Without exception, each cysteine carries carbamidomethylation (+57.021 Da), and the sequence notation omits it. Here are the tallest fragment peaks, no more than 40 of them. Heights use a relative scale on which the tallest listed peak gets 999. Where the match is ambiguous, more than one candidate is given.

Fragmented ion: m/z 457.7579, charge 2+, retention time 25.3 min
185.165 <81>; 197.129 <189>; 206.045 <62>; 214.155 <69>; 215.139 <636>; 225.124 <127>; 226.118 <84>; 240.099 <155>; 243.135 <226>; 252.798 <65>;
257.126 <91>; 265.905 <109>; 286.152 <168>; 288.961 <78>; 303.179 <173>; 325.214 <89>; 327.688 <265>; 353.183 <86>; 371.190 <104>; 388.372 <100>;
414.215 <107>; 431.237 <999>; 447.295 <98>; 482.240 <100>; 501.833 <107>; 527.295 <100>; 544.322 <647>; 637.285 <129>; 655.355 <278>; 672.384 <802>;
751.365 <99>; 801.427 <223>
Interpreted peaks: 303.179: y2, 431.237: y4, 544.322: y5, 672.384: y6, 801.427: y7, 243.135: b2, 371.190: b3, 286.152: y2-NH3, 414.215: y4-NH3, 527.295: y5-NH3, 655.355: y6-NH3, 225.124: b2-H2O, 353.183: b3-H2O, 215.139: a2, 257.126: int(GAQ)
Top candidate: LEQLGAQR
Match confidence: near certain, 99%
Mods: none | Bonds covered: 5 of 7 | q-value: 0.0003 | Protein match: NADPH--cytochrome P450 reductase (POR, P16435) | Protein positions: 192-199 | Protein's organism: Homo sapiens | Precursor neutral mass: 913.501 Da

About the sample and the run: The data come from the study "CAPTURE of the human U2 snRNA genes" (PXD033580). The specimen is from Homo sapiens. Protease used: trypsin. Spectra from Q Exactive, fragmentation method HCD.